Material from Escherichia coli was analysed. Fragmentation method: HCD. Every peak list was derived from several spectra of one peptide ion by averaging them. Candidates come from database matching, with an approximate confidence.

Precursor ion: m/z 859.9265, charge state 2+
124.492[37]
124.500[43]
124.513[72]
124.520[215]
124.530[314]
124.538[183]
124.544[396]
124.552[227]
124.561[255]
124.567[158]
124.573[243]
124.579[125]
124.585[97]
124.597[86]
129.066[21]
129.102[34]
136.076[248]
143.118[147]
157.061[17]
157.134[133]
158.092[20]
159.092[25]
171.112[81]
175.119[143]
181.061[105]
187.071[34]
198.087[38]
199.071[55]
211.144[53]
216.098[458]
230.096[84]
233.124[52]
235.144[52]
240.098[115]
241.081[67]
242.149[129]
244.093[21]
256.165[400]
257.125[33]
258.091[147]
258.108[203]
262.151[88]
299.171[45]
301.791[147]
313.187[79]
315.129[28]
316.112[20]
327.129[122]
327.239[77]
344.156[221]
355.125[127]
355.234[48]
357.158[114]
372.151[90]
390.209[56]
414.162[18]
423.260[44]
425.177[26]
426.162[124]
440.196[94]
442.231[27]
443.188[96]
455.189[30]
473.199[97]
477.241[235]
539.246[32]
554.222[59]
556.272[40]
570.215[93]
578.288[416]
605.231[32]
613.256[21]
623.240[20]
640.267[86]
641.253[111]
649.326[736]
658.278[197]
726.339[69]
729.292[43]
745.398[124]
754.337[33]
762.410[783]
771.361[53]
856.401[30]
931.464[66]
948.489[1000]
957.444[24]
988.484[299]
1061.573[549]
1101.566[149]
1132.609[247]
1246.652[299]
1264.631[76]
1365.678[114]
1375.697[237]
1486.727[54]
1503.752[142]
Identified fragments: y1 +R = 175.119 | y2 +S = 262.151 | y3 +Q = 390.209 | y4 +S = 477.241 | y5 +T = 578.288 | y6 +A = 649.326 | y7 +L = 762.410 | y8 +W = 948.489 | y9 +L = 1061.573 | y10 +A = 1132.609 | y11 +N = 1246.652 | y12 +E = 1375.697 | y13 +Q = 1503.752 | b2 +SQ = 216.098 | b3 +Q = 344.156 | b4 +E = 473.199 | b6 +NA = 658.278 | b7 +L = 771.361 | b8 +W = 957.444 | y1-NH3 = 158.092 | y8-NH3 = 931.464 | y13-NH3 = 1486.727 | b2-H2O = 198.087 | b2-NH3 = 199.071 | b3-NH3 = 327.129 | b4-H2O = 455.189 | b5-NH3 = 570.215 | b6-H2O = 640.267 | b6-NH3 = 641.253 | b7-NH3 = 754.337 | int(QE-H2O) = 240.098 | int(EN) = 244.093 | int(QQ) = 257.125 | int(QE) = 258.108 | int(NAL) = 299.171 | int(ENA) = 315.129 | int(QEN) = 372.151 | int(QENA) = 443.188 | imm(W) = 159.092
Best hit: SQQENALWLATSQSR
How sure: good, 85%
Next best: SQQENALWIATSQSR, speculative, 15%
Modifications: none; Formula: C72H115N23O26; Residues the ladder does not order: S1-Q2